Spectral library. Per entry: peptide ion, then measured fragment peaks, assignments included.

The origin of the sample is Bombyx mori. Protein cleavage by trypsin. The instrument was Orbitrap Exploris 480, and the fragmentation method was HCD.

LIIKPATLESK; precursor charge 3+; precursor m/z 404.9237
129.103 | 1.00 [y1-H2O]
745.411 | 0.51 [y7]
199.181 | 0.41 [a2]
234.146 | 0.11 [y2]
373.209 | 0.08 [y7++]
147.113 | 0.08 [y1]
227.176 | 0.07 [b2]
242.187 | 0.06 [internal IK]
512.273 | 0.06 [internal PATLE]
270.145 | 0.06 [internal PAT]
727.397 | 0.06 [y7-H2O]
873.508 | 0.06 [y8]
577.320 | 0.06 [y5]
437.256 | 0.06 [y8++]
648.357 | 0.05 [y6]
130.087 | 0.05 [y1-NH3]
476.273 | 0.05 [y4]
345.178 | 0.05 [y3-H2O]
289.165 | 0.05 [y5++]
175.121 | 0.04
363.189 | 0.04 [y3]
169.098 | 0.03 [internal PA]
173.129 | 0.03
159.092 | 0.03
136.076 | 0.03
307.145 | 0.03
383.232 | 0.02 [internal PATL]
130.066 | 0.02
252.135 | 0.02 [internal PAT-H2O]
599.302 | 0.02 [internal PATLES]
215.139 | 0.02 [internal TL]
143.118 | 0.02
128.108 | 0.02
428.744 | 0.02 [y8-NH3++]
365.217 | 0.02
388.232 | 0.02
364.204 | 0.02 [y7-H2O++]
203.101 | 0.02
216.135 | 0.02 [y2-H2O]
494.264 | 0.02
ID confidence: confident

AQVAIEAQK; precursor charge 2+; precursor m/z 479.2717
200.104 | 1.00 [b2]
129.103 | 0.98 [y1-H2O]
180.102 | 0.89
614.332 | 0.57
659.375 | 0.55 [y6]
486.273 | 0.51
758.444 | 0.51 [y7]
183.077 | 0.49 [b2-NH3]
130.087 | 0.47 [y1-NH3]
147.113 | 0.44 [y1]
136.076 | 0.35
857.454 | 0.26
185.165 | 0.23
475.252 | 0.23 [y4]
346.210 | 0.21 [y3]
101.071 | 0.21 [Q immonium]
629.310 | 0.21
742.429 | 0.21
171.077 | 0.19
588.337 | 0.19 [y5]
418.666 | 0.19
301.188 | 0.19
986.496 | 0.19
110.072 | 0.17
120.081 | 0.17
587.792 | 0.17
258.145 | 0.17 [y2-NH3]
175.119 | 0.16
433.672 | 0.16
102.055 | 0.15 [E immonium]
323.209 | 0.15
166.050 | 0.15
275.172 | 0.15 [y2]
189.088 | 0.14
169.133 | 0.14
299.172 | 0.13 [b3]
143.082 | 0.13
210.124 | 0.12
235.076 | 0.12
226.120 | 0.12
ID confidence: confident

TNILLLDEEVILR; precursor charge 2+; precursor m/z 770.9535
216.098 | 1.00 [b2]
986.555 | 0.67 [y8]
1099.639 | 0.65 [y9]
329.183 | 0.49 [b3]
1212.725 | 0.48 [y10]
873.470 | 0.41 [y7]
758.444 | 0.21 [y6]
175.120 | 0.19 [y1]
227.176 | 0.19 [internal IL]
442.267 | 0.15 [b4]
199.181 | 0.12 [internal IL-CO]
494.337 | 0.11
512.347 | 0.10
1325.810 | 0.09 [y11]
629.402 | 0.08 [y5]
159.093 | 0.07
397.246 | 0.07
432.285 | 0.06
399.266 | 0.06
284.164 | 0.06
288.204 | 0.06 [y2]
301.188 | 0.06 [a3]
215.140 | 0.05
381.251 | 0.05
200.140 | 0.05 [internal NI-CO]
545.372 | 0.05
331.235 | 0.05
500.357 | 0.05 [y4]
401.287 | 0.05 [y3]
414.273 | 0.05 [a4]
555.356 | 0.05 [b5]
340.258 | 0.04 [internal ILL]
172.072 | 0.04
199.073 | 0.04 [b2-NH3]
425.243 | 0.04 [b4-NH3]
228.136 | 0.04 [internal NI]
424.257 | 0.04 [b4-H2O]
201.124 | 0.04
268.167 | 0.04
311.174 | 0.04 [b3-H2O]
ID confidence: confident

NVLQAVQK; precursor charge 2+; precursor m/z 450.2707
186.124 | 1.00 [a2]
686.424 | 0.36 [y6]
175.119 | 0.31
685.365 | 0.24
136.076 | 0.23
786.412 | 0.22
214.120 | 0.21 [b2]
187.145 | 0.21
572.280 | 0.19
141.103 | 0.18
313.188 | 0.18 [internal LQA]
457.253 | 0.18
169.098 | 0.17
129.103 | 0.16 [y1-H2O]
445.278 | 0.16 [y4]
147.113 | 0.14 [y1]
275.172 | 0.14 [y2]
666.308 | 0.14
258.145 | 0.13 [y2-NH3]
242.151 | 0.12
207.113 | 0.12
556.314 | 0.11 [y5-NH3]
110.072 | 0.11
795.475 | 0.11
573.346 | 0.11
120.081 | 0.10
600.385 | 0.10
127.087 | 0.10
553.222 | 0.09
374.241 | 0.09 [y3]
257.162 | 0.09 [y2-H2O]
130.087 | 0.08 [y1-NH3]
215.141 | 0.08
101.071 | 0.08 [Q immonium]
299.172 | 0.07 [internal QAV]
412.257 | 0.06 [internal VLQA]
369.224 | 0.06
142.123 | 0.06
343.210 | 0.05
433.228 | 0.05
ID confidence: confident